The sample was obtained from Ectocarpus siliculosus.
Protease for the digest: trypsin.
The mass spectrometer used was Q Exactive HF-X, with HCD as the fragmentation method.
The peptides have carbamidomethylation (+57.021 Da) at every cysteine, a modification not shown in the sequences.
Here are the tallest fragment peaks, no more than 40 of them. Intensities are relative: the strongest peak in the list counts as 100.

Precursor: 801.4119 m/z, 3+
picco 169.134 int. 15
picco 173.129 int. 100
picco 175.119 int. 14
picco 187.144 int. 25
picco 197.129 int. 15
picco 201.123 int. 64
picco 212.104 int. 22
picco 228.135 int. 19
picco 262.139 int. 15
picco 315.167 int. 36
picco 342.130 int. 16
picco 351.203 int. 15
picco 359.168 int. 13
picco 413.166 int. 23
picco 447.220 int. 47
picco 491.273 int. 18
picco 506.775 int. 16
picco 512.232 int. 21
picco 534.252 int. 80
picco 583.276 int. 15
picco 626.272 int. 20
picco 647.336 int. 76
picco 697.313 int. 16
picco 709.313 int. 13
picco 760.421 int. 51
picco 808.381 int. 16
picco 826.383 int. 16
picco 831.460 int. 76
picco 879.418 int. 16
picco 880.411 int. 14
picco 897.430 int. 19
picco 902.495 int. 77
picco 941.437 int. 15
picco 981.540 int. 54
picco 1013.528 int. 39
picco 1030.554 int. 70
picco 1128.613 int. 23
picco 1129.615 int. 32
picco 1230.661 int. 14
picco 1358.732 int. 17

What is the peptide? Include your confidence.
SINPDEAVAFGATVQAAILSGQDK (0.99)

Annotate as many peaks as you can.
ion	m/z
a2	173.129
b2	201.123
int. NP	212.104
int. IN	228.135
y2	262.139
b3	315.167
int. PDE	342.130
int. PDEA	413.166
y4	447.220
y10-H2O++	506.775
int. PDEAV	512.232
y5	534.252
int. PDEAVA	583.276
y6	647.336
b7-H2O	709.313
y7	760.421
b8-H2O	808.381
y8	831.460
b9-H2O	879.418
b9-NH3	880.411
b9	897.430
y9	902.495
y10-NH3	1013.528
y10	1030.554
y11	1129.615
y12	1230.661
y14	1358.732

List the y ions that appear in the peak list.
y2, y4, y5, y6, y7, y8, y9, y10, y11, y12 and y14.

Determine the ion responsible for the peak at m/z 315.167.
mz=315.167; ion=b3; description=the first 3 residues (SIN), charge 1+

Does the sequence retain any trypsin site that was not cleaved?
Missed cleavages: none.